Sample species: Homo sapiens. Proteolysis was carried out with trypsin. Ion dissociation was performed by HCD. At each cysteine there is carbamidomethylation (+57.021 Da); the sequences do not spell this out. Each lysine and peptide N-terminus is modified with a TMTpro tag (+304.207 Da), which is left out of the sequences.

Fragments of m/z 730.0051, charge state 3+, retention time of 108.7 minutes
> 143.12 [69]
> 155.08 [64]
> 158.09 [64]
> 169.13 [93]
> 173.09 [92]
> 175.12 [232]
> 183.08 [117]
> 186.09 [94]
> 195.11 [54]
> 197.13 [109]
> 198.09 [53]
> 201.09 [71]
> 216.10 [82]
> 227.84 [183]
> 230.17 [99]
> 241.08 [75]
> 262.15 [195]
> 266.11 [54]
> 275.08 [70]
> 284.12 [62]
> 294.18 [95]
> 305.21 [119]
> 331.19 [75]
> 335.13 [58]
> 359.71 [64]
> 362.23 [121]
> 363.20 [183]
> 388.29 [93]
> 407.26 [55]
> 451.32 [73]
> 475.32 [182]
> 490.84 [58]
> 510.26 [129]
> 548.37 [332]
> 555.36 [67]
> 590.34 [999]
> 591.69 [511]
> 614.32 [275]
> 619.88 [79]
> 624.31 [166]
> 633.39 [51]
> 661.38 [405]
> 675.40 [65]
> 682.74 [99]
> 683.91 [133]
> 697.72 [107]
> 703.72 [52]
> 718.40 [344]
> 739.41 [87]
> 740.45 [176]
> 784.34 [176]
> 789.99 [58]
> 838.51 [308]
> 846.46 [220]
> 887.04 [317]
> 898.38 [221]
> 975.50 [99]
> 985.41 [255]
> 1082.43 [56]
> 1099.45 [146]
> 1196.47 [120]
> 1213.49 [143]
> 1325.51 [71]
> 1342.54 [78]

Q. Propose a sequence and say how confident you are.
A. GLDAGQENNSNCNFTSR - 0.99

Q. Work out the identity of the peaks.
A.
y1-NH3+	158.09
y1+	175.12
internal GQ	186.09
y2+	262.15
internal NC	275.08
intact tag	305.21
b1+	362.23
y3+	363.20
b2+	475.32
y4+	510.26
b3+	590.34
y5+	624.31
a4+	633.39
b4+	661.38
b5+	718.40
y6+	784.34
b6+	846.46
y7+	898.38
b7+	975.50
y8+	985.41
y9-NH3+	1082.43
y9+	1099.45
y10-NH3+	1196.47
y10+	1213.49
y11-NH3+	1325.51
y11+	1342.54

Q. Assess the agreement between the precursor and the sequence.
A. Theoretical m/z = 730.0051, thus error = 0.0 ppm.